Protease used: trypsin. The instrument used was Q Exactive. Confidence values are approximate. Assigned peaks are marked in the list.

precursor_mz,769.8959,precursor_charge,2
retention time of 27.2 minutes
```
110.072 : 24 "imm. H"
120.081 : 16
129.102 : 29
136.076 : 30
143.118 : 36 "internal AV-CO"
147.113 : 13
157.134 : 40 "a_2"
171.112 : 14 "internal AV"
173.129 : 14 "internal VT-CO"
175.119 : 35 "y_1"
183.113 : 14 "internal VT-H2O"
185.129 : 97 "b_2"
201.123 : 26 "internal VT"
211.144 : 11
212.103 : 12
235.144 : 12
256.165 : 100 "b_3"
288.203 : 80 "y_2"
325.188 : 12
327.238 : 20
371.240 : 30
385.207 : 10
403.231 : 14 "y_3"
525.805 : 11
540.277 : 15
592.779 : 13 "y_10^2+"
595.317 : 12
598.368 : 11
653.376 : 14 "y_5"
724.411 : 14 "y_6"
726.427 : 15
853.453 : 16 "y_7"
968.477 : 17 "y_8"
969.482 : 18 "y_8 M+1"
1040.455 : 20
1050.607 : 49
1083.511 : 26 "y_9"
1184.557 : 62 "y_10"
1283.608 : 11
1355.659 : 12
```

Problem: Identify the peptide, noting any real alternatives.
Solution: LAAVTDDEALHDLR [99%]

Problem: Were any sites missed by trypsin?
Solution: No, none.

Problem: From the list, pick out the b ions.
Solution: b2 and b3.

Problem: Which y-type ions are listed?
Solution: y1, y2, y3, y5, y6, y7, y8, y9 and y10.